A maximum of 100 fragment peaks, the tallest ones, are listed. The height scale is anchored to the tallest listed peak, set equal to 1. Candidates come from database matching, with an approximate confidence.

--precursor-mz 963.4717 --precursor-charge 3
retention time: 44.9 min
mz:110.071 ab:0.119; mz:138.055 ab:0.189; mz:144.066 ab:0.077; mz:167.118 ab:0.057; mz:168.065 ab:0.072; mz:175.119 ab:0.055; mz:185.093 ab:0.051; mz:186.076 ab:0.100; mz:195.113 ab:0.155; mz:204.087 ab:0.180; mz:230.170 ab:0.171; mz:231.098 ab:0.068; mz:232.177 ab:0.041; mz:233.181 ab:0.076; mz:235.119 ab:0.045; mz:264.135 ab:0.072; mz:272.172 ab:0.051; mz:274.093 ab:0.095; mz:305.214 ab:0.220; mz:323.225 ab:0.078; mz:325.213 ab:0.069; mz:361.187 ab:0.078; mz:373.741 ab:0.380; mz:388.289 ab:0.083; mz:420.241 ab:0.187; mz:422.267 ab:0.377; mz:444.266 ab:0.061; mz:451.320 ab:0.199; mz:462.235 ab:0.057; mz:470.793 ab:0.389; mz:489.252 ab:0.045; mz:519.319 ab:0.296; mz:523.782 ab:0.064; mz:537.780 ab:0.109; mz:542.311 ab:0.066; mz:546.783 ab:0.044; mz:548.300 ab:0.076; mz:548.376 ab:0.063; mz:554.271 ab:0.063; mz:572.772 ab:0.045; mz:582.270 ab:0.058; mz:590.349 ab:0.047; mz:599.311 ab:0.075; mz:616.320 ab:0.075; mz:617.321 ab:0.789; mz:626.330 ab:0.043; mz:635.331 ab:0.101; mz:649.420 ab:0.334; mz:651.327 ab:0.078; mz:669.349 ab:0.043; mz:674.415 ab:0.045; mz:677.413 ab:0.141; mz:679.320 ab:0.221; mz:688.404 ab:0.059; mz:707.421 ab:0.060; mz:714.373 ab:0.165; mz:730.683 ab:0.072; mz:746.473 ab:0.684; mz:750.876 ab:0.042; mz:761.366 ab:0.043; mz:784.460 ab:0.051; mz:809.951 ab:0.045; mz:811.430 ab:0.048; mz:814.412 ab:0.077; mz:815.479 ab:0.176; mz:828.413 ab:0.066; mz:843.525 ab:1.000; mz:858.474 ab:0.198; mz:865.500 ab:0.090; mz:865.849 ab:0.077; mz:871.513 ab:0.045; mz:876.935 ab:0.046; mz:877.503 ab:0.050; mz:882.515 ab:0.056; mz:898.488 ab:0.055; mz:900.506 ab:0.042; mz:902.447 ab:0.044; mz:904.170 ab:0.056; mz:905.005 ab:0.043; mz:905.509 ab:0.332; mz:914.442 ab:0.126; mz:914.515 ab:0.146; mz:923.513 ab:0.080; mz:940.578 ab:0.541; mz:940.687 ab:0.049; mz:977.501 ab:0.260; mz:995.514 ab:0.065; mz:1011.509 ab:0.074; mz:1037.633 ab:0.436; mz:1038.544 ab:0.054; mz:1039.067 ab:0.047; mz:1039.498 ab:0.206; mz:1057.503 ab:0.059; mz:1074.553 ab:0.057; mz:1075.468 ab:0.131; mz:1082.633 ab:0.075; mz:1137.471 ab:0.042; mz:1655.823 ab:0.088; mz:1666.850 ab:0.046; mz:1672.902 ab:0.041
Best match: [TMTpro]-DQS[Phospho]PPPS[Phospho]PPPSYHPPPPPTK[TMTpro]
ID confidence: 0.98
PTMs: a TMTpro tag on the N-terminus, phosphorylation on S3, phosphorylation on S7 and a TMTpro tag on K20 | Calculated monoisotopic mass: 2887.3844 Da | Precursor mass error: +3.1 ppm | Matched intensity: 55% | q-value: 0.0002 | Stretches of unproven order: S3-S7, P9-H13, P18-T19
Interpreted peaks: 843.525 = y5 | 617.321 = b3-H3PO4 | 746.473 = y4 | 940.578 = y6 | 1037.633 = y7 | 470.793 = y6^2 | 373.741 = y4^2 | 422.267 = y5^2 | 649.420 = y3 | 519.319 = y7^2 | 679.320 = internal PPPSYH | 305.214 = tag ion | 451.320 = y1 | 858.474 = y13^2 | 420.241 = b1 | 714.373 = b4-H3PO4 | 195.113 = internal PP | 1075.468 = b7-H3PO4 | 110.071 = imm. H | 548.300 = b2 | 325.213 = y3^2 | 582.270 = internal PPSYH | 167.118 = internal PP-CO | 185.093 = internal PS | 811.430 = b5-H3PO4 | 809.951 = y12^2 | 235.119 = internal HP

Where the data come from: Species sampled: Homo sapiens. The sample: strain: HEC-50B; material: cells; time: 12 days culture; extract: phosphopeptides (Fe-NTA enrichment); mixed conditions: wild type and MAPK14 knockout, 2D monolayer and 3D spheroid; fraction: 4. enzyme=trypsin. MS/MS on Orbitrap Exploris 480, fragmentation by HCD.